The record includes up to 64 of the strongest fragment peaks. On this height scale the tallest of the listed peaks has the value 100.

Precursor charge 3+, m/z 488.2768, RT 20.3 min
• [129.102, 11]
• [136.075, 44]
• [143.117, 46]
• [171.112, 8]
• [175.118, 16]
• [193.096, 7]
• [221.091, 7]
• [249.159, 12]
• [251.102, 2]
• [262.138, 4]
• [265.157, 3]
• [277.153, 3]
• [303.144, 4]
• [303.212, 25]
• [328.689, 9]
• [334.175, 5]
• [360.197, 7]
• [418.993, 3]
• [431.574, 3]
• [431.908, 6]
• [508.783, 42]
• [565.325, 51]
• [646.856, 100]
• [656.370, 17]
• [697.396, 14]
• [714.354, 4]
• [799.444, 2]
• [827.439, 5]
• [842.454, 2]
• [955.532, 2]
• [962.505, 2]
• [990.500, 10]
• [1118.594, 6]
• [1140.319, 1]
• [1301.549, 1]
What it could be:
1. GLYLYRPAPEKR: secure
Chemical formula: C68H107N19O17; Intensity explained: 77%; Cleavages seen: 7 of 11; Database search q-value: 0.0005; Protein: Pyruvate dehydrogenase E1 component (aceE, A0R0B0); Residues: 747-758; Species: Mycolicibacterium smegmatis; Neutral mass: 1461.809 Da; Residues whose order the peaks leave open: G1-L2, Y5-R6, P7-A8, P9-E10
Peak annotations:
175.12  y1
303.21  y2
265.16  y4²⁺
697.40  y6
508.78  y8²⁺
565.33  y9²⁺
646.86  y10²⁺
431.57  y10³⁺
171.11  b2
334.18  b3
143.12  a2
249.16  internal LY-CO
277.15  internal LY
136.08  imm. Y

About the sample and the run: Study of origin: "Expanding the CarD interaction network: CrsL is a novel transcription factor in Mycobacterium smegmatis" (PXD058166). Species of origin: Mycolicibacterium smegmatis. The sample: material: cells; genotype: CarD-FLAG; treatment: anhydrotetracycline induction; dose: 1 ng/mL anhydrotetracycline; time: stationary phase (24 h); medium: Middlebrook 7H9 with 0.2% glycerol and 0.05% Tween 80; extract: anti-FLAG immunoprecipitation eluate. Peptides were generated by digestion with trypsin. Which instrument and fragmentation? Orbitrap Fusion Lumos and HCD.